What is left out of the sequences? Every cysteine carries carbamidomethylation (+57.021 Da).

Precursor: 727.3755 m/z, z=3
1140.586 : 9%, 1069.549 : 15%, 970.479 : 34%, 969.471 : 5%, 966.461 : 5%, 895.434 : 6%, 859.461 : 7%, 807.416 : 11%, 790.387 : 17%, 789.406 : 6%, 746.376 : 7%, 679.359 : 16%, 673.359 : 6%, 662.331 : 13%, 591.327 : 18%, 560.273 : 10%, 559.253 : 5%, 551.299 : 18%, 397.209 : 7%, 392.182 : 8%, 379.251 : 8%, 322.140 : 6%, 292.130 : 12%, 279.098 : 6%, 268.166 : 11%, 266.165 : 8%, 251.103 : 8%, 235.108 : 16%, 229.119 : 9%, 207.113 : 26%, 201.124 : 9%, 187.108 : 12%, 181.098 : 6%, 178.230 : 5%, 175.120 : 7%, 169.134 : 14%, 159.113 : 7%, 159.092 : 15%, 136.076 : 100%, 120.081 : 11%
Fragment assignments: Imm-Y = 136.076 | y8 = 970.479 | int. YA-CO = 207.113 | y5 = 551.299 | y7-NH3 = 790.387 | int. YA = 235.108 | y6 = 679.359 | y9 = 1069.549 | y6-NH3 = 662.331 | int. YQ = 292.130 | b2 = 187.108 | y7 = 807.416 | b3-H2O = 268.166 | y10 = 1140.586 | int. LD = 229.119 | int. LS = 201.124 | int. SY = 251.103 | y2 = 266.165 | y3 = 379.251 | int. LDY = 392.182 | b8-H2O = 859.461 | a2 = 159.113 | y7-H2O = 789.406 | int. SYA = 322.140 | int. DY = 279.098
Assignment: VSVLDYLSYAVYQQGDLDK(+4)
Reliability: secure, 99%
Modifications: a SILAC label on K19; Molecular formula: C99H146[2H]4N22O33; Bonds covered: 9 of 18; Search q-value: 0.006; Taxon: Homo sapiens; Measured neutral mass: 2179.105 Da; Order not fixed by the main ion series: V1-S2, V3-Y9, G15-D16, D18-K19

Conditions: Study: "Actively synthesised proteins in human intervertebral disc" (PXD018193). The sample was prepared from Homo sapiens. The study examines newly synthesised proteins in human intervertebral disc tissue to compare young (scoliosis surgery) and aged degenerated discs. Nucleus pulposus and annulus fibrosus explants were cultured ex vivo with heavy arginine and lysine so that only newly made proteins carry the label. Recorded for this sample: material: annulus fibrosus; clinical group: adolescent idiopathic scoliosis (young, non-degenerated); treatment: ex vivo explant culture with heavy arginine and lysine in hypoxia (1% oxygen); time: 7 days; medium: arginine- and lysine-free alpha-MEM with 10% dialysed FBS, Arg6 and Lys4. Proteolysis was carried out with trypsin. Mass spectrometer Orbitrap Fusion Lumos, fragmentation HCD.